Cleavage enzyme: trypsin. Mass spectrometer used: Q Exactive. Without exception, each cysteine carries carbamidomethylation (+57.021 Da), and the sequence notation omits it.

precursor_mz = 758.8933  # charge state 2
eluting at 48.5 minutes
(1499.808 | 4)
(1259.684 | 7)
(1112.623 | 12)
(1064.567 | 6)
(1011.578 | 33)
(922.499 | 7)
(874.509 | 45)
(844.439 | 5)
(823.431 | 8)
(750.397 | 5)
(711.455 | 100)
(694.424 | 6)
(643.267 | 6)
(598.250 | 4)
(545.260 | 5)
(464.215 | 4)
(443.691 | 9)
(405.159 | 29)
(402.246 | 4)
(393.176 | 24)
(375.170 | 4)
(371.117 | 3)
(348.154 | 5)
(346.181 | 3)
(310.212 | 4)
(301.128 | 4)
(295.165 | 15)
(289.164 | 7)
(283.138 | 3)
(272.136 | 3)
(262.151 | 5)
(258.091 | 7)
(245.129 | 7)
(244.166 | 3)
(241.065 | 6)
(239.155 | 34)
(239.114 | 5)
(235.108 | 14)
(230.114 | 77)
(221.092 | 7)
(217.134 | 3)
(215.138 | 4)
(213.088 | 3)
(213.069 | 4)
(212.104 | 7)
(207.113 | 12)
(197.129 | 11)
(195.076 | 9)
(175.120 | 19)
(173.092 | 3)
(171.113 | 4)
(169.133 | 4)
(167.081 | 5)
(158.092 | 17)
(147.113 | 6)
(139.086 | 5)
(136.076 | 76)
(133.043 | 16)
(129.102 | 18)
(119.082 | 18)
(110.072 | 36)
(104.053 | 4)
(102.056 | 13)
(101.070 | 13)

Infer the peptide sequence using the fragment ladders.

Since the precursor at m/z 758.8933 has charge 2+, its neutral mass is 1515.772 Da.

y ladder, starting at 19.018 for water plus a proton, read from the C-terminus:
y1 175.120: +156.102 = R
y 289.164: +114.044 = a gap consistent with N, or G + G
y 402.246: +113.082 = L/I
y 711.455: +309.209 = residues left unassigned
y 874.509: +163.054 = Y
y 1011.578: +137.069 = H
y 1112.623: +101.045 = T
y 1259.684: +147.061 = F
Delta mass, final y ion to intact peptide (MH+): 257.10 = a mass that would fit C(+57.02) + P, or E + Q

Take a proton (1.007) as the start and read the b series from the N-terminus:
b2 258.091: +257.084 = a mass that would fit C(+57.02) + P, or E + Q
b3 405.159: +147.068 = F
b5 643.267: +238.108 = a mass that would fit H + T

These singly charged ions give only part of the sequence: <gap 257.084>FTHY<gap 309.209>L<gap 114.044>R. Read L as L or I.

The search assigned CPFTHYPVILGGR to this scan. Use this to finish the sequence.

The gap of 257.084 is C(cam)P, calculated 257.083.
The gap of 309.209 is PVI, calculated 309.205.
The gap of 114.044 is GG, calculated 114.043.
The peptide's calculated mass is 1515.766 Da.

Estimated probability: 99%
Interpreted peaks: 175.120 = y1; 289.164 = y3; 402.246 = y4; 711.455 = y7; 874.509 = y8; 1011.578 = y9; 1112.623 = y10; 1259.684 = y11; 258.091 = b2; 405.159 = b3; 643.267 = b5; 158.092 = y1-17; 272.136 = y3-17; 694.424 = y7-17; 133.043 = a1; 169.133 = int PV-28; 171.113 = int LG; 197.129 = int PV; 217.134 = int PF-28; 239.114 = int TH; 245.129 = int PF; 301.128 = int HY; 310.212 = int PVI; 110.072 = imm(H); 136.076 = imm(Y)